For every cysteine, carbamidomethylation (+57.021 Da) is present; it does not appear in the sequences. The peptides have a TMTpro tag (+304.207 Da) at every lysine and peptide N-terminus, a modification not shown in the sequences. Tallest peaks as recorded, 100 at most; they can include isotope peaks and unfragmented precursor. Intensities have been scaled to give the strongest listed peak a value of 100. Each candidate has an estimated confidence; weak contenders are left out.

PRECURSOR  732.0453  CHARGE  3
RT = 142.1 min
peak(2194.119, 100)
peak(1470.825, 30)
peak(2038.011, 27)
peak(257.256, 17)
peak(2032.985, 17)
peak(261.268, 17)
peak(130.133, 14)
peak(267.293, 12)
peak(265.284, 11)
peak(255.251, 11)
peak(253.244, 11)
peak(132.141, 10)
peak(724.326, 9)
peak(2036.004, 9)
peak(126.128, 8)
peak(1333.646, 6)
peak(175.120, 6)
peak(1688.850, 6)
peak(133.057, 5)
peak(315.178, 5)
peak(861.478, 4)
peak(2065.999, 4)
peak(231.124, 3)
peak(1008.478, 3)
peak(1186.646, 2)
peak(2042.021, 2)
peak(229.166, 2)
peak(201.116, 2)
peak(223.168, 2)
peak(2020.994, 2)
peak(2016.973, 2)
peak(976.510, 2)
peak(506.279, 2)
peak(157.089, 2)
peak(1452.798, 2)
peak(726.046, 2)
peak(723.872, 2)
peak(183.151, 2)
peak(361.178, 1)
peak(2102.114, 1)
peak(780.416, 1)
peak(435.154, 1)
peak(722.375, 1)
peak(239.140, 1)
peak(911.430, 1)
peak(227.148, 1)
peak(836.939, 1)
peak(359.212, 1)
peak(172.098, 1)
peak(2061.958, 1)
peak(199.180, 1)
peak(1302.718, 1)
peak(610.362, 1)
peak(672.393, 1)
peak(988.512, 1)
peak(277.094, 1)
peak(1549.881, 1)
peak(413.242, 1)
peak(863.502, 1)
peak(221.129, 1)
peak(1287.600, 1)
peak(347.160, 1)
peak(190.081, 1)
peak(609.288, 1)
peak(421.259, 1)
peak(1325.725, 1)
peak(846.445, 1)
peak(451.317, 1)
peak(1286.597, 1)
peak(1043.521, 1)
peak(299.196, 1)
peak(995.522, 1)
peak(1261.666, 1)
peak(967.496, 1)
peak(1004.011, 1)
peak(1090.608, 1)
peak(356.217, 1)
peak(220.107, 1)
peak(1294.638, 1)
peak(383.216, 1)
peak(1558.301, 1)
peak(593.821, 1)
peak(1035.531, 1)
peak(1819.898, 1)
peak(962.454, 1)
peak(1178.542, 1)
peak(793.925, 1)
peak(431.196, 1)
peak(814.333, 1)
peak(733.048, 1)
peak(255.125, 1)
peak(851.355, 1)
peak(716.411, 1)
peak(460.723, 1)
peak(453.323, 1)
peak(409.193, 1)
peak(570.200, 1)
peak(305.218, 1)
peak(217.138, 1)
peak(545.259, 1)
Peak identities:
126.13 → tag reporter
130.13 → tag reporter
132.14 → tag reporter
175.12 → y1
356.22 → internal ILE
506.28 → y4
593.82 → y10++
609.29 → b3
723.87 → b10++
724.33 → b4
726.05 → parent-H2O+++
780.42 → b11++
836.94 → y14++
861.48 → y7
976.51 → y8
1008.48 → b6
1186.65 → y10
1325.73 → y11-NH3
1333.65 → b9
1452.80 → y12-H2O
1470.83 → y12
1688.85 → b12
1819.90 → b13
2194.12 → parent
Possible sequences:
- GCSDQRPIDILEMLSR - 99%
Modifications: only the fixed ones; Molecular formula: C85[13C]7H157N25[15N]2O30S2; Calculated mass: 2193.1207 Da; Error: -3.0 ppm; Bond coverage: 11 of 15; Observed mass: 2193.114 Da; Peptide ends: one end was not made by the enzyme; Order taken from the database: G1-C2, Q5-R6, P7-I8, L14-S15

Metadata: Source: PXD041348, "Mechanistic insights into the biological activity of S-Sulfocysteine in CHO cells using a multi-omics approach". The material is from Cricetulus griseus. Experimental condition: run type: fraction series; strain: CHO-K1 GS; material: cells; extract: tryptic peptides, high pH reversed-phase fraction; fraction: fraction 3. The proteins were cleaved with trypsin. Instrument used: timsTOF Pro.